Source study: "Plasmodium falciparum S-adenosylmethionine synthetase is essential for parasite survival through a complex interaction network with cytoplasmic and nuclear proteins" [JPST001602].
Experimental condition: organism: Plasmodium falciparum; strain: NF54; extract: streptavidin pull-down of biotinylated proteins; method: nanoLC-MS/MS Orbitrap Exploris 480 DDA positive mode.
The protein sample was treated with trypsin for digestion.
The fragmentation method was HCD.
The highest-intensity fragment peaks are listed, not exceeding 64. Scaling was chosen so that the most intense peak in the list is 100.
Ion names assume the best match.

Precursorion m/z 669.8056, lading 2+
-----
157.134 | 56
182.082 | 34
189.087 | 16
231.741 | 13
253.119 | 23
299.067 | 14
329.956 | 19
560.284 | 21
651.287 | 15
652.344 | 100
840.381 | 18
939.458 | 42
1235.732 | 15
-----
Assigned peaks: 157.134 is a2; 939.458 is b9; 182.082 is y1; 253.119 is y2; 840.381 is b8; 189.087 is int(TS)
Shortlist:
1) ALDTSHTNVM[Oxidation]AY (confidence 90%)
Calculated mass: 1337.5922 Da
Precursor mass error: +3.3 ppm
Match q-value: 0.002
Measured neutral mass: 1337.597 Da
Specificity: one end was not made by the enzyme
Residues the ladder does not order: A1-N8